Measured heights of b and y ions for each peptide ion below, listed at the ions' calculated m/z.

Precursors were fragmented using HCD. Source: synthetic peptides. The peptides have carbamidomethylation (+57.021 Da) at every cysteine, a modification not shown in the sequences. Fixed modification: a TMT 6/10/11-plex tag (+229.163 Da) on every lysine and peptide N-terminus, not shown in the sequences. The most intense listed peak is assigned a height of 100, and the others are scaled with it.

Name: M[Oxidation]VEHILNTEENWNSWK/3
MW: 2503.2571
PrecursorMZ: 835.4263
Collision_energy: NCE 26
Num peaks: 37
371.6914 66 b4^2
376.2757 79 y1
377.2056 2 b1
428.2334 55 b5^2
475.2583 3 y5^2
476.2740 3 b2
484.7755 38 b6^2
532.2798 2 y6^2
541.7969 46 b7^2
562.3550 50 y2
592.3207 24 b8^2
605.3166 9 b3
649.3871 68 y3
656.8420 42 b9^2
711.8462 2 y9^2
721.3633 64 b10^2
742.3755 31 b4
763.4300 100 y4
768.8677 3 y10^2
778.3848 88 b11^2
855.4596 22 b5
871.4245 39 b12^2
928.4459 22 b13^2
949.5093 33 y5
968.5436 14 b6
971.9620 15 b14^2
1063.5522 28 y6
1082.5865 6 b7
1183.6343 2 b8
1192.5948 20 y7
1312.6769 3 b9
1321.6375 9 y8
1422.6851 7 y9
1441.7195 3 b10
1536.7280 8 y10
1555.7623 2 b11
1649.8121 4 y11

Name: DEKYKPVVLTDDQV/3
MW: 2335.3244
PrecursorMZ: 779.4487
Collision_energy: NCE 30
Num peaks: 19
118.0863 11 y1
246.1448 21 y2
345.1971 32 b1
361.1718 11 y3
416.2525 11 b3^2
474.2397 5 b2
497.7841 11 b4^2
577.2464 5 y5
676.4131 100 b5^2
690.3304 5 y6
824.0079 100 b8^2
880.5499 63 b9^2
931.0737 21 b10^2
932.0532 11 y12^2
985.5201 5 y9
988.5872 42 b11^2
996.5745 5 y13^2
1046.1007 100 b12^2
1110.1300 16 b13^2

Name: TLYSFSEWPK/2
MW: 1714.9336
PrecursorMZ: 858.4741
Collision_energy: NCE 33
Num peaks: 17
331.2179 22 b1
376.2757 15 y1
444.3019 27 b2
473.3285 100 y2
607.3653 24 b3
659.4078 25 y3
694.3973 16 b4
788.4504 7 y4
841.4657 11 b5
875.4824 14 y5
928.4977 9 b6
1022.5508 7 y6
1057.5403 31 b7
1109.5829 12 y7
1243.6196 16 b8
1272.6462 8 y8
1385.7302 3 y9

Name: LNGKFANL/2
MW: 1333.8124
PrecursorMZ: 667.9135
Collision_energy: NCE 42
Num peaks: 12
132.1019 4 y1
246.1448 6 y2
343.2543 100 b1
436.2919 42 b4^2
457.2972 66 b2
509.8261 57 b5^2
514.3187 32 b3
545.3447 37 b6^2
602.3661 44 b7^2
821.5082 10 y5
878.5297 23 y6
992.5726 32 y7

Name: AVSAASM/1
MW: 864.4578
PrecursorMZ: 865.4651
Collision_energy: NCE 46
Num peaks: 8
150.0583 2 y1
237.0903 4 y2
301.2073 100 b1
400.2757 45 b2
487.3078 48 b3
558.3448 26 b4
629.3820 12 b5
716.4140 2 b6

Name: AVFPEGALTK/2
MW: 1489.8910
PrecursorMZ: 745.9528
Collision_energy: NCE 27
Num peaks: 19
301.2073 31 b1
376.2757 19 y1
400.2757 70 b2
472.7843 8 y7^2
477.3234 17 y2
546.3185 11 y8^2
547.3442 100 b3
590.4075 11 y3
644.3969 3 b4
718.4661 22 y5
773.4395 16 b5
830.4610 6 b6
847.5087 5 y6
901.4981 7 b7
944.5614 88 y7
1014.5822 7 b8
1091.6299 36 y8
1115.6299 6 b9
1190.6982 17 y9

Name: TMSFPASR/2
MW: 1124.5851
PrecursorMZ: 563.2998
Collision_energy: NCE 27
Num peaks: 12
175.1190 100 y1
262.1510 3 y2
331.2179 41 b1
430.2408 17 y4
462.2584 19 b2
549.2904 26 b3
577.3093 10 y5
664.3413 20 y6
696.3588 70 b4
795.3818 25 y7
864.4487 21 b6
951.4807 29 b7

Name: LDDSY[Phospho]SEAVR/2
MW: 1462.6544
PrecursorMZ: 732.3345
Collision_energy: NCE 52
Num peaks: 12
175.1190 100 y1
274.1874 13 y2
343.2543 18 b1
345.2245 26 y3
458.2812 28 b2
474.2671 4 y4
561.2991 4 y5
573.3082 46 b3
660.3402 20 b4
891.3608 3 y7
903.3699 2 b5
990.4019 2 b6

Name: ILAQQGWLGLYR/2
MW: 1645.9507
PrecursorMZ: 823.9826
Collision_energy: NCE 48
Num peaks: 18
175.1190 58 y1
338.1823 11 y2
343.2543 100 b1
451.2664 4 y3
456.3383 64 b2
508.2878 13 y4
527.3754 43 b3
621.3719 8 y5
655.4340 25 b4
783.4926 11 b5
807.4512 3 y6
840.5141 20 b6
864.4727 4 y7
992.5312 2 y8
1026.5934 2 b7
1120.5898 2 y9
1191.6270 3 y10
1304.7109 3 y11